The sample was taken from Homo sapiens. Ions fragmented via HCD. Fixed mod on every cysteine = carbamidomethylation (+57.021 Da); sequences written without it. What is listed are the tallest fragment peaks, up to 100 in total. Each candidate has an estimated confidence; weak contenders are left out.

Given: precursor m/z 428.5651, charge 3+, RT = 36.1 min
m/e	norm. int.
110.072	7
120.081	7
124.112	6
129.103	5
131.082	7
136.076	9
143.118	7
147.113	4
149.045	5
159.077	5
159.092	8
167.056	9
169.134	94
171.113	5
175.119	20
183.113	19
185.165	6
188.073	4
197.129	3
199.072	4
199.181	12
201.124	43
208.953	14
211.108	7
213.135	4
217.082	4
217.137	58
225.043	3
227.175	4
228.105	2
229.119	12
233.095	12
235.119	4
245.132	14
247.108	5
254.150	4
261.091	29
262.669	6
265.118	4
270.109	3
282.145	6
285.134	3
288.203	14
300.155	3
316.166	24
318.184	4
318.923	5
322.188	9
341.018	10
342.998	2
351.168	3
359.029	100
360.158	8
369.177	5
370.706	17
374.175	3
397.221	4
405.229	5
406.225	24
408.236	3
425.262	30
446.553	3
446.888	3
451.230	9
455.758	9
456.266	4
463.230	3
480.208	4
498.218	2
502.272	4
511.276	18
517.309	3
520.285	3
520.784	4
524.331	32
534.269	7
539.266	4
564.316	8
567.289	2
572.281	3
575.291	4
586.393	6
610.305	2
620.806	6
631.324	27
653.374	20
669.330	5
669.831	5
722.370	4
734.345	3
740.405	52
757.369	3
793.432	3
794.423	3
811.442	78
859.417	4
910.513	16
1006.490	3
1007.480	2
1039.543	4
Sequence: LMEVASEVHIR (99%)
Formula: C55H94N16O17S; Theoretical neutral mass: 1282.6704 Da; Protein: Ceramide kinase-like protein (CERKL, Q49MI3); Residues whose order the peaks leave open: L1-M2
Peak assignments:
- imm. H, 110.072
- int(AS-CO), 131.082
- int(VA-CO), 143.118
- int(AS), 159.077
- int(VA), 171.113
- y1, 175.119
- int(SE-H2O), 199.072
- int(EV-CO), 201.124
- int(EV-H2O), 211.108
- y3 2+, 213.135
- int(SE), 217.082
- a2, 217.137
- int(EV), 229.119
- int(ME-CO), 233.095
- b2, 245.132
- int(ME), 261.091
- y4 2+, 262.669
- int(EVA-H2O), 282.145
- y2, 288.203
- int(EVA), 300.155
- y5-H2O 2+, 318.184
- int(MEV), 360.158
- y6 2+, 370.706
- b3, 374.175
- y7-H2O 2+, 397.221
- y7 2+, 406.225
- y3-NH3, 408.236
- y3, 425.262
- y8 2+, 455.758
- y9-H2O 2+, 511.276
- y9 2+, 520.285
- y9 2+ isotope, 520.784
- y4, 524.331
- y5, 653.374
- y6, 740.405
- y7-H2O, 793.432
- y7-NH3, 794.423
- y7, 811.442
- b8, 859.417
- y8, 910.513